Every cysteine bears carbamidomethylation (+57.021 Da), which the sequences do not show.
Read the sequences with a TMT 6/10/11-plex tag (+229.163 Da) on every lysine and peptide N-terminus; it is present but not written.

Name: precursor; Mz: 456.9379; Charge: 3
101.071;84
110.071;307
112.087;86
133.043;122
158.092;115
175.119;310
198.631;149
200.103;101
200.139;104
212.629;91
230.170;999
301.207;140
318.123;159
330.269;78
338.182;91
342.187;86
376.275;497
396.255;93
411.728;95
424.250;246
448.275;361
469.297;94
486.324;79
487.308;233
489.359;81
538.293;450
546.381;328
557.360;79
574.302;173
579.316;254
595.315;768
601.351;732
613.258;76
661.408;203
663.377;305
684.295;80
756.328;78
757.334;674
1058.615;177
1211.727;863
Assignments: {"imm. H": 110.07, "b2++": 212.63, "tag ion": 230.17, "y1": 376.28, "a2": 396.26, "b2": 424.25, "y2": 489.36, "b3": 538.29, "y3": 546.38, "b4": 595.32, "y4": 661.41}
Peptide: GHNGLDGLK - very high
Modified residues: only the fixed ones
Chemical formula: C54[13C]8H103N15[15N]2O17
Calculated monoisotopic mass: 1367.7927 Da
Mass error: -0.6 ppm
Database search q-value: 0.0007
Source protein: Collagen alpha-2(I) chain (COL1A2, P08123)
Position in protein: 181-189
Taxon: Homo sapiens
Order taken from the database: G1-H2

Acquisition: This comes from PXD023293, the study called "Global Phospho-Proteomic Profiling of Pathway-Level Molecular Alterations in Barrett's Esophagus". organism=Homo sapiens. Digestion of the proteins employed trypsin. MS instrument: Q Exactive HF-X. Charge deconvolution was applied to those fragments whose charge was readable.